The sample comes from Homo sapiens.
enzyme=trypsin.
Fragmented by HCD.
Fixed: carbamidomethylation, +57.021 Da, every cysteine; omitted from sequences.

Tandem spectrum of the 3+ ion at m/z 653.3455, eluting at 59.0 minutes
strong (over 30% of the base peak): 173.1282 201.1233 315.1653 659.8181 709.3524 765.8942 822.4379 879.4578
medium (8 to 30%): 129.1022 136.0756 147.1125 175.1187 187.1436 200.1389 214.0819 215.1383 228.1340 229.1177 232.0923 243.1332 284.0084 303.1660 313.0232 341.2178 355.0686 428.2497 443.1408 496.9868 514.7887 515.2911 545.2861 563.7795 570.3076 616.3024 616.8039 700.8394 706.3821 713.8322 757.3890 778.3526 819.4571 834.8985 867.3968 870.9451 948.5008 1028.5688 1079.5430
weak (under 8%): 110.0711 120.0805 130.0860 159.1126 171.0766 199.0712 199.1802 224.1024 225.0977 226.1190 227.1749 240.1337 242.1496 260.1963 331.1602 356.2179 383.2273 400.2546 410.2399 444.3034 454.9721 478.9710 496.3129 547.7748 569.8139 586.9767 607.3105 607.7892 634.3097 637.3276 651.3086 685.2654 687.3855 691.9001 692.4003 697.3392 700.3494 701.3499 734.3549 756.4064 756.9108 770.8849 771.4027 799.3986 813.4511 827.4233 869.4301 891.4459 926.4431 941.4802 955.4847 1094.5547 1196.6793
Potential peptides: {"SLNLLVSHFMENERIR": "confident"}
Modified residues: none
Elemental formula: C85H140N26O25S
Precursor error: -2.9 ppm
Protein match: Ephexin-1 (NGEF, Q8N5V2)
Residues: 291-306
Species: Homo sapiens
Measured neutral mass: 1957.015 Da
Order taken from the database: S1-L2, F9-E11, N12-E13, R14-I15
Marked peaks:
- Imm-H, 110.0711
- Imm-F, 120.0805
- a2, 173.1282
- y1, 175.1187
- int(LL-CO), 199.1802
- int(LN-CO), 200.1389
- b2, 201.1233
- int(SH), 225.0977
- int(LL), 227.1749
- int(LN), 228.1340
- b3, 315.1653
- int(LNL), 341.2178
- a4, 400.2546
- b4-H2O, 410.2399
- b4, 428.2497
- y3, 444.3034
- y8^2, 547.7748
- y9-NH3^2, 607.7892
- y9^2, 616.3024
- y9^2 iso1, 616.8039
- y10-NH3^2, 651.3086
- y10^2, 659.8181
- y5, 687.3855
- y11-H2O^2, 700.3494
- y11-NH3^2, 700.8394
- y11^2, 709.3524
- y12^2, 765.8942
- y6-NH3, 799.3986
- y13^2, 822.4379
- y14-NH3^2, 870.9451
- y14^2, 879.4578